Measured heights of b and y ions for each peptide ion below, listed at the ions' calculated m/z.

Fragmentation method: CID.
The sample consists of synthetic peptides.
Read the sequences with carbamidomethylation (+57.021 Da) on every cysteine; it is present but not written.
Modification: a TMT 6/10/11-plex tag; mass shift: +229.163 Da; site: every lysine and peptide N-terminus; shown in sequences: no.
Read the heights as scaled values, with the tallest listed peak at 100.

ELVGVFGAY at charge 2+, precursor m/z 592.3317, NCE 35
* mass_to_charge 182.08; relInt 10.3; label y1
* mass_to_charge 253.12; relInt 6.9; label y2
* mass_to_charge 310.14; relInt 10.3; label y3
* mass_to_charge 457.21; relInt 68.9; label y4
* mass_to_charge 571.37; relInt 13.8; label b3
* mass_to_charge 613.30; relInt 10.3; label y6
* mass_to_charge 727.46; relInt 100.0; label b5
* mass_to_charge 874.52; relInt 31.0; label b6
* mass_to_charge 931.55; relInt 17.2; label b7
* mass_to_charge 1002.58; relInt 31.0; label b8

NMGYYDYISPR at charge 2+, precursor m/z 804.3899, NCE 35
* mass_to_charge 272.17; relInt 2.0; label y2
* mass_to_charge 344.21; relInt 9.0; label b1
* mass_to_charge 359.20; relInt 4.0; label y3
* mass_to_charge 457.22; relInt 1.0; label y7^2
* mass_to_charge 472.29; relInt 2.0; label y4
* mass_to_charge 475.25; relInt 7.0; label b2
* mass_to_charge 532.28; relInt 6.0; label b3
* mass_to_charge 567.27; relInt 1.0; label y9^2
* mass_to_charge 632.79; relInt 3.0; label y10^2
* mass_to_charge 635.35; relInt 100.0; label y5
* mass_to_charge 695.34; relInt 13.0; label b4
* mass_to_charge 750.38; relInt 8.0; label y6
* mass_to_charge 858.40; relInt 6.0; label b5
* mass_to_charge 913.44; relInt 7.0; label y7
* mass_to_charge 973.43; relInt 96.0; label b6
* mass_to_charge 1076.50; relInt 3.0; label y8
* mass_to_charge 1133.53; relInt 13.0; label y9
* mass_to_charge 1136.49; relInt 10.0; label b7
* mass_to_charge 1249.58; relInt 11.0; label b8
* mass_to_charge 1264.57; relInt 8.0; label y10
* mass_to_charge 1336.61; relInt 9.0; label b9
* mass_to_charge 1433.66; relInt 3.0; label b10

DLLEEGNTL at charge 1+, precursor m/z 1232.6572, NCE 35
* mass_to_charge 345.20; relInt 6.0; label b1
* mass_to_charge 458.28; relInt 23.0; label b2
* mass_to_charge 571.37; relInt 43.0; label b3
* mass_to_charge 700.41; relInt 79.0; label b4
* mass_to_charge 829.45; relInt 100.0; label b5
* mass_to_charge 886.47; relInt 37.0; label b6
* mass_to_charge 888.47; relInt 3.0; label y8
* mass_to_charge 1000.51; relInt 89.0; label b7
* mass_to_charge 1101.56; relInt 72.0; label b8